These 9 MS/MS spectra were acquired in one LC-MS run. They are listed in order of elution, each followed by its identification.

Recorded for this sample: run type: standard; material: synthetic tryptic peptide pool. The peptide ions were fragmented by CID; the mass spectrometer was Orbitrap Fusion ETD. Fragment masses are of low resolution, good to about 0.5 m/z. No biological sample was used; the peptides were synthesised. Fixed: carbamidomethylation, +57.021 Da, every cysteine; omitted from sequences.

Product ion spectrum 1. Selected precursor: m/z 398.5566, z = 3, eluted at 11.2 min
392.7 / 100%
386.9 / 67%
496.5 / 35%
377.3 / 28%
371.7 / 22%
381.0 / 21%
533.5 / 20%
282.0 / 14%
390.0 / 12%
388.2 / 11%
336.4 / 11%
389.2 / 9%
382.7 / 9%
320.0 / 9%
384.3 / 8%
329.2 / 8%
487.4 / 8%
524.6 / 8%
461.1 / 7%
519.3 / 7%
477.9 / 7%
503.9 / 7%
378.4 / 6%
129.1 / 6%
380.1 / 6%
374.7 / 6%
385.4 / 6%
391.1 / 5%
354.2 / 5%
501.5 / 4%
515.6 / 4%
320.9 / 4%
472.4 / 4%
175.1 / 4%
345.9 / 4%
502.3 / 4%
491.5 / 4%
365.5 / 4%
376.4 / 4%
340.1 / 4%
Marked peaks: 388.2: y(3), 392.7: precursor-H2O^3, 487.4: y(4), 519.3: b(4), 533.5: y(9)^2
Peptide matches:
* KM[+15.9949]DKSTVLQK - 98%
Monoisotopic mass: 1192.6486 Da | Mass error: -0.5 ppm | Backbone bonds with an ion: 4 of 9 | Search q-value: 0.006 | Order not shown by the fragments: M2-K4, S5-T6, L8-K10

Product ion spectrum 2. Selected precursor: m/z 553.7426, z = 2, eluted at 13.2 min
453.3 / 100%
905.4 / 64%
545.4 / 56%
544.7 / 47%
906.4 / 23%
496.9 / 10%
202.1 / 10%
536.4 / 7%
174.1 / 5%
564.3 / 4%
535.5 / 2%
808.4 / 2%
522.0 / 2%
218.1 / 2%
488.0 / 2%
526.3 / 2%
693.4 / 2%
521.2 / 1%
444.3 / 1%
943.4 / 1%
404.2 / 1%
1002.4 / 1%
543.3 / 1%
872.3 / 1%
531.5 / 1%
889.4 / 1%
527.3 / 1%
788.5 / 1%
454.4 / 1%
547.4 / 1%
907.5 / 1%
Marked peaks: 174.1: a(2), 202.1: b(2), 453.3: y(8)^2, 496.9: y(9)^2, 544.7: precursor-H2O^2, 564.3: y(5), 808.4: y(7), 905.4: y(8), 906.4: y(8) isotope
Peptide matches:
* NSPDECSVAK - 99%
Monoisotopic mass: 1105.4710 Da | Mass error: -0.3 ppm | Backbone bonds with an ion: 4 of 9 | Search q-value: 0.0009 | Order not shown by the fragments: D4-E5, C6-K10

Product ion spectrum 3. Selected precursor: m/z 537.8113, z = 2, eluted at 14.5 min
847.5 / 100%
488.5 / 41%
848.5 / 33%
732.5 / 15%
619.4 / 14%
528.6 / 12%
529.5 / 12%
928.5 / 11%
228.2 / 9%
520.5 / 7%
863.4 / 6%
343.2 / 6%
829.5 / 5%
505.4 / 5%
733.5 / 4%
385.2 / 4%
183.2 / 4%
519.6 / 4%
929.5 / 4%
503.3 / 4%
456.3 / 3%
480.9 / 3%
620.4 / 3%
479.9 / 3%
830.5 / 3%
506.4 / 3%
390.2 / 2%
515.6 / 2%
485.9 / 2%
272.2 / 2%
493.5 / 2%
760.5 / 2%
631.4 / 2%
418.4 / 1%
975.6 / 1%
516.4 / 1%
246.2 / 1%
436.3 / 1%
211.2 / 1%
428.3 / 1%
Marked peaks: 211.2: b(2)-NH3, 228.2: b(2), 246.2: y(2), 343.2: b(3), 418.4: y(4), 456.3: b(4), 488.5: y(9)^2, 505.4: y(5), 528.6: precursor-H2O^2, 619.4: y(6), 620.4: y(6) isotope, 732.5: y(7), 733.5: y(7) isotope, 847.5: y(8), 848.5: y(8) isotope, 928.5: b(9), 929.5: b(9) isotope
Peptide matches:
* VKDINSTAVK - 99%
Monoisotopic mass: 1073.6081 Da | Mass error: -0.0 ppm | Backbone bonds with an ion: 8 of 9 | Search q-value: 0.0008 | Order not shown by the fragments: T7-A8

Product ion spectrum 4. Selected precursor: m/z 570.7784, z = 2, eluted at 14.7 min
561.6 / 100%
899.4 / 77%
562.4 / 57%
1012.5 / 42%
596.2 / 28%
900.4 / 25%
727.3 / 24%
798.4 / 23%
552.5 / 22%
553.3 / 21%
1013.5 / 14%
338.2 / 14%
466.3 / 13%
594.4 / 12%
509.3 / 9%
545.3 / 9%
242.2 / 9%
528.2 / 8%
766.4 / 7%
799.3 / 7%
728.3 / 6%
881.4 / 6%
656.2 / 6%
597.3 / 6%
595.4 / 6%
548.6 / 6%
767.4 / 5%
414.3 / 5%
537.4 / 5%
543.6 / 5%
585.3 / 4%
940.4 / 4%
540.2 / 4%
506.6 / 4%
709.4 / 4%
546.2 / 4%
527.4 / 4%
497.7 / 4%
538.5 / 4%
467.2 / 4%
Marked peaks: 242.2: b(2), 414.3: b(4), 497.7: y(9)-H2O^2, 509.3: y(4), 527.4: b(5)-H2O, 528.2: b(5)-NH3, 545.3: b(5), 546.2: b(5) isotope, 561.6: precursor-H2O^2, 596.2: y(5), 597.3: y(5) isotope, 709.4: y(6)-H2O, 727.3: y(6), 728.3: y(6) isotope, 798.4: y(7), 799.3: y(7) isotope, 881.4: y(8)-H2O, 899.4: y(8), 900.4: y(8) isotope, 1012.5: y(9), 1013.5: y(9) isotope
Peptide matches:
* KLTAMSSCSR - 99%
Monoisotopic mass: 1139.5427 Da | Mass error: -0.4 ppm | Backbone bonds with an ion: 6 of 9 | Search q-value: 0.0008 | Order not shown by the fragments: S7-R10

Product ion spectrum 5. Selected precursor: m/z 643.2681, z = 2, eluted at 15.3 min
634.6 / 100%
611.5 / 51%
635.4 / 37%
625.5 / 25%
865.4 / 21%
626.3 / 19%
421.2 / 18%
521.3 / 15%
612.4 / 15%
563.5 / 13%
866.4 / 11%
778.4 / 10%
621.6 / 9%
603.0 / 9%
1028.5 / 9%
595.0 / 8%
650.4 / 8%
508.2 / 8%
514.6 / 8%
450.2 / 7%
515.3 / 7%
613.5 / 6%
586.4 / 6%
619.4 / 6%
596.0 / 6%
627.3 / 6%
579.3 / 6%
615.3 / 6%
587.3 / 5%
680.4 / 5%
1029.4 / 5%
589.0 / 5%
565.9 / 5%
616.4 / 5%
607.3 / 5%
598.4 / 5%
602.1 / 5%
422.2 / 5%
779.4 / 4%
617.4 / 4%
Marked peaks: 421.2: b(3), 422.2: b(3) isotope, 450.2: y(3), 508.2: b(4), 521.3: y(4), 563.5: y(9)^2, 619.4: b(5)-NH3, 634.6: precursor-H2O^2, 650.4: y(5), 778.4: y(6), 779.4: y(6) isotope, 865.4: y(7), 866.4: y(7) isotope, 1028.5: y(8), 1029.4: y(8) isotope
Peptide matches:
* CPYSQEAM[+15.9949]QR - 99%
Monoisotopic mass: 1284.5227 Da | Mass error: -0.8 ppm | Backbone bonds with an ion: 7 of 9 | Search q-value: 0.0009 | Order not shown by the fragments: M8-R10

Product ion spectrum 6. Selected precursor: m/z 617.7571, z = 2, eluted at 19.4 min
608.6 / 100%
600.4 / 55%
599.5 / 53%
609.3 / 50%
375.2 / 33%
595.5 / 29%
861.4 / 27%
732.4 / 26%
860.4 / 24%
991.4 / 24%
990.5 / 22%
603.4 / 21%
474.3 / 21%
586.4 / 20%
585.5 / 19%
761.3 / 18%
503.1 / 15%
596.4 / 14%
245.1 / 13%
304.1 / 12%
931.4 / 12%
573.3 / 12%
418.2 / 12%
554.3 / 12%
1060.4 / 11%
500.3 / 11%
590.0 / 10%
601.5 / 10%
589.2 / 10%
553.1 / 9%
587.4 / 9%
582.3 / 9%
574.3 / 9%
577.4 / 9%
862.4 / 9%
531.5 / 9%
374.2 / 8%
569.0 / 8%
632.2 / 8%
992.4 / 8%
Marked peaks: 245.1: b(2), 304.1: y(2), 374.2: b(3), 375.2: y(3), 474.3: y(4), 503.1: b(4), 603.4: y(5), 608.6: precursor-H2O^2, 632.2: b(5), 732.4: y(6), 761.3: b(6), 860.4: b(7), 861.4: y(7), 862.4: y(7) isotope, 931.4: b(8), 990.5: y(8), 1060.4: b(9)
Peptide matches:
* DEEEEEVAER - 99%
Monoisotopic mass: 1233.4997 Da | Mass error: -0.0 ppm | Backbone bonds with an ion: 8 of 9 | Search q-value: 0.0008 | Order not shown by the fragments: D1-E2

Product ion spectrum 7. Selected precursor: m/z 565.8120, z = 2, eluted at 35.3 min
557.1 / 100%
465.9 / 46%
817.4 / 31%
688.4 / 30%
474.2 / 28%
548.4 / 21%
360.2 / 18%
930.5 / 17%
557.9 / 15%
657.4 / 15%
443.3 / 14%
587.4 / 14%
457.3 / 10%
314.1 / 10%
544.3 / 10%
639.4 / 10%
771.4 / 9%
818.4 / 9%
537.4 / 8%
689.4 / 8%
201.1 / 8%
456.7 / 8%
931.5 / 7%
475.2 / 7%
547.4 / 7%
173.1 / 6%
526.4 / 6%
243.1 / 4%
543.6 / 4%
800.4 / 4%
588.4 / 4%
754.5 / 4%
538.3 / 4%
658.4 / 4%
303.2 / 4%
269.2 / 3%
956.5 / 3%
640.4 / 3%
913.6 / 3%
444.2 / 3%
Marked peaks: 173.1: a(2), 201.1: b(2), 303.2: y(2), 314.1: b(3), 360.2: y(3), 443.3: b(4), 444.2: b(4) isotope, 456.7: y(8)-H2O^2, 465.9: y(8)^2, 474.2: y(4), 475.2: y(4) isotope, 526.4: b(5)-H2O, 544.3: b(5), 557.1: precursor-H2O^2, 587.4: y(5), 588.4: y(5) isotope, 639.4: b(6)-H2O, 657.4: b(6), 658.4: b(6) isotope, 688.4: y(6), 689.4: y(6) isotope, 754.5: b(7)-NH3, 771.4: b(7), 817.4: y(7), 818.4: y(7) isotope, 913.6: y(8)-NH3, 930.5: y(8), 931.5: y(8) isotope, 956.5: b(9)
Peptide matches:
* SLLETLNGQR - 99%
Monoisotopic mass: 1129.6091 Da | Mass error: +0.3 ppm | Backbone bonds with an ion: 8 of 9 | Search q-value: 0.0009 | Order not shown by the fragments: S1-L2

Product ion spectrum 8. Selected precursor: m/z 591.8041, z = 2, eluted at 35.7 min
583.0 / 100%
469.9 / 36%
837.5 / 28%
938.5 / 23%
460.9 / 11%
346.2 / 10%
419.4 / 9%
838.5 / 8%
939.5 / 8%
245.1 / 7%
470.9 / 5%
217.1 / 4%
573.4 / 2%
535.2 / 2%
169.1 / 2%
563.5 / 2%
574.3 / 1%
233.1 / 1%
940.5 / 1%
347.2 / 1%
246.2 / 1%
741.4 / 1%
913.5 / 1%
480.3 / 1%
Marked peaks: 217.1: a(2), 245.1: b(2), 346.2: b(3), 419.4: y(7)^2, 460.9: y(8)-H2O^2, 469.9: y(8)^2, 480.3: y(4), 583.0: precursor-H2O^2, 837.5: y(7), 838.5: y(7) isotope, 938.5: y(8), 939.5: y(8) isotope
Peptide matches:
* LMTPIM[+15.9949]YAAR - 99%
Monoisotopic mass: 1181.5937 Da | Mass error: -0.0 ppm | Backbone bonds with an ion: 3 of 9 | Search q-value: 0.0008 | Order not shown by the fragments: L1-M2, P4-M6, Y7-R10

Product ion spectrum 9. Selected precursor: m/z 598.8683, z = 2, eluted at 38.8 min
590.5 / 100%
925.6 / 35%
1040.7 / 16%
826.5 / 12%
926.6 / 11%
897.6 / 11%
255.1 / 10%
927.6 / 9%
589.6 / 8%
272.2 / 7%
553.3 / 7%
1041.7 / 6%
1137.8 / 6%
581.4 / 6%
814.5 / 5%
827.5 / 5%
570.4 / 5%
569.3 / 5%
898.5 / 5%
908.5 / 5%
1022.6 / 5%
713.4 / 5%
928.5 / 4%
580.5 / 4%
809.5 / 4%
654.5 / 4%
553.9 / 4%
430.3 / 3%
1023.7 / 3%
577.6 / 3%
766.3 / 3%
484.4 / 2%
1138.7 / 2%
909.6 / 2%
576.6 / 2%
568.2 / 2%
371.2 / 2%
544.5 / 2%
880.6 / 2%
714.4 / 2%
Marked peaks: 255.1: y(2)-NH3, 272.2: y(2), 371.2: y(3), 484.4: y(4), 580.5: y(5)-NH3, 589.6: precursor-H2O^2, 654.5: y(6), 713.4: b(6), 714.4: b(6) isotope, 809.5: b(7)-NH3, 814.5: y(7), 826.5: b(7), 827.5: b(7) isotope, 897.6: a(8), 908.5: b(8)-NH3, 925.6: b(8), 926.6: b(8) isotope, 927.6: y(8), 928.5: y(8) isotope, 1022.6: b(9), 1040.7: y(9), 1041.7: y(9) isotope
Peptide matches:
* RLLCGLLVPR - 99%
Monoisotopic mass: 1195.7223 Da | Mass error: -0.2 ppm | Backbone bonds with an ion: 8 of 9 | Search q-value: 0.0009 | Order not shown by the fragments: G5-L6